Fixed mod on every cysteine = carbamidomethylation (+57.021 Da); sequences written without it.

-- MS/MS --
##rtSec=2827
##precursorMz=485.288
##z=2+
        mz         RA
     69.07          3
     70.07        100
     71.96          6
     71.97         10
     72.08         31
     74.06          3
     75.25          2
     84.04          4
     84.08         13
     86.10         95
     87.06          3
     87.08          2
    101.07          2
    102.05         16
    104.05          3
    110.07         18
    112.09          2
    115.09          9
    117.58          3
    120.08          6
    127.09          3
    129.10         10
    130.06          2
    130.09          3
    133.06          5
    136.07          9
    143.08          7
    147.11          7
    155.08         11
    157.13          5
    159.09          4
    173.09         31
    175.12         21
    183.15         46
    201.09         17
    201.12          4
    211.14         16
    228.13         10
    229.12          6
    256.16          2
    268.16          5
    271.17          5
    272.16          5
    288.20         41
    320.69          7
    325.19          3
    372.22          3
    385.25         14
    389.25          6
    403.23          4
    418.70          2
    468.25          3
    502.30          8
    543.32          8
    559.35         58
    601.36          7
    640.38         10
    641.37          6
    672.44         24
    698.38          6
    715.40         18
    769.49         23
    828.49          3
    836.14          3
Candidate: AEPLGLTIR (99%)
Monoisotopic mass: 968.5655 Da; Share of listed intensity explained: 65%; Bond coverage: 7 of 8; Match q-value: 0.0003; Source protein: Glycine dehydrogenase (decarboxylating) (gcvP, A0A0K2G6R6); Residues: 192-200
Marked peaks:
imm. P	70.07
imm. T	74.06
imm. E-H2O	84.04
imm. L/I	86.10
imm. E	102.05
imm. R-NH3	112.09
a2	173.09
y1	175.12
int(PL-CO)	183.15
b2	201.09
int(PL)	211.14
int(PLG)	268.16
y2-NH3	271.17
y2	288.20
y3-NH3	372.22
y7++	385.25
y3	389.25
b5	468.25
y5	559.35
y6	672.44
y7	769.49
Looks chimeric with: AAINVVDLR [z=2] - b2 143.08, b3 256.16, y3 403.23, y4 502.30, y6 715.40, y7 828.49

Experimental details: The sample comes from Nitrospira moscoviensis. Conditions of this sample: run type: fraction series; strain: M-1; genome: NZ_CP011801.1; material: cells; medium: NOB mineral salts medium with nitrite; setting: membrane bioreactor, steady state; extract: soluble protein fraction, high pH reversed-phase fractionated; fraction: high pH fraction 4. Proteolytic enzyme: trypsin. Instrument for these spectra: Q Exactive.